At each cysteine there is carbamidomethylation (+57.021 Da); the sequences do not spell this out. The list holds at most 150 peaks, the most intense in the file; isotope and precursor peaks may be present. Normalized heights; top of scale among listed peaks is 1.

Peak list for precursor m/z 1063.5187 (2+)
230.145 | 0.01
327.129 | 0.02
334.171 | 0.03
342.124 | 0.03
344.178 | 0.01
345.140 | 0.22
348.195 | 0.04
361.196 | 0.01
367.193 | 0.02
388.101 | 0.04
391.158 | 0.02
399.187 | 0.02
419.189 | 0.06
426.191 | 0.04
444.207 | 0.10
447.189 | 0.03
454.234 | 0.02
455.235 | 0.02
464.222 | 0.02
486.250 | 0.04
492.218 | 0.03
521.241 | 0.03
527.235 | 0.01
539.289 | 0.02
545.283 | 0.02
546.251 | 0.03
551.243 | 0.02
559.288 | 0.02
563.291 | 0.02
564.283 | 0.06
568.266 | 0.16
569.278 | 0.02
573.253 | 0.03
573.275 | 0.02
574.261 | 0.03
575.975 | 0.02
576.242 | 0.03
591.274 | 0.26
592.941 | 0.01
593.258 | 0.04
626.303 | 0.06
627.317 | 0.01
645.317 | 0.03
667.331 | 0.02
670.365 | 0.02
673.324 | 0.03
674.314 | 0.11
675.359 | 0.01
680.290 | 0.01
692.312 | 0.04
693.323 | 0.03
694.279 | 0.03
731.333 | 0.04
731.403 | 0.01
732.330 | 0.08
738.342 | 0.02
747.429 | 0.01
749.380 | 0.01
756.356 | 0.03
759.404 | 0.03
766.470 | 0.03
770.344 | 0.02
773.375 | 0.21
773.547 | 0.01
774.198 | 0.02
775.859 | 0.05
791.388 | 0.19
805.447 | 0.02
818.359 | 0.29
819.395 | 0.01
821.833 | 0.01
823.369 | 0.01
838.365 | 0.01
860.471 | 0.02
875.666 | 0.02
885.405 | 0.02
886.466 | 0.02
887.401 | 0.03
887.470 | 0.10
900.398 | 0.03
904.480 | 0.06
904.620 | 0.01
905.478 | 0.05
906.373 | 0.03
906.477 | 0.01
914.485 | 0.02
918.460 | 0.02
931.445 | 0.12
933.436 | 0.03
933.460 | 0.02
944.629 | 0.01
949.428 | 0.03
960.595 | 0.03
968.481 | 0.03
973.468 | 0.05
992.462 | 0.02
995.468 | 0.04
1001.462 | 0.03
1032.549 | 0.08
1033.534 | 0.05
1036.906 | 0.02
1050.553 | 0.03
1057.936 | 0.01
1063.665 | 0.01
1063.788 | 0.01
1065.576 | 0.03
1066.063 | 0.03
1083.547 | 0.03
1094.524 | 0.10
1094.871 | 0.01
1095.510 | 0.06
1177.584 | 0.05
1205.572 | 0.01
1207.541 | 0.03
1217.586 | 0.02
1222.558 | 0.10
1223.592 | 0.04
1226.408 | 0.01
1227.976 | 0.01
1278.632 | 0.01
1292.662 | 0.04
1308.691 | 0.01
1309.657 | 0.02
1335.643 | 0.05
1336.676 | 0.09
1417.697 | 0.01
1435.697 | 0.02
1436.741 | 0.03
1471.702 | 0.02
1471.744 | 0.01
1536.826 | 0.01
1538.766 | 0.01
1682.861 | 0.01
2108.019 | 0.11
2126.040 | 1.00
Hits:
  TQDVFTVIQYISYNSYGK (confidence 99%)
Mods: none
Calculated mass: 2125.0368 Da
Bond coverage: 13 of 17
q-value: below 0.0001
Order not shown by the fragments: T1-D3, Y16-K18
Identified fragments: 327.129 = b3-H2O, 345.140 = b3, 367.193 = y3, 426.191 = b4-H2O, 444.207 = b4, 454.234 = y4, 551.243 = y5-NH3, 568.266 = y5, 573.275 = b5-H2O, 591.274 = b5, 674.314 = b6-H2O, 692.312 = b6, 731.333 = y6, 773.375 = b7-H2O, 791.388 = b7, 818.359 = y7, 886.466 = b8-H2O, 904.480 = b8, 905.478 = b8 isotope, 906.477 = b8 2nd isotope, 931.445 = y8, 1032.549 = b9, 1094.524 = y9, 1177.584 = b10-H2O, 1222.558 = y10, 1308.691 = b11, 1335.643 = y11, 1417.697 = y12-NH3, 1682.861 = y14, 2126.040 = precursor

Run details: The sample derives from Bos taurus. Protease: trypsin. Instrument: timsTOF Pro.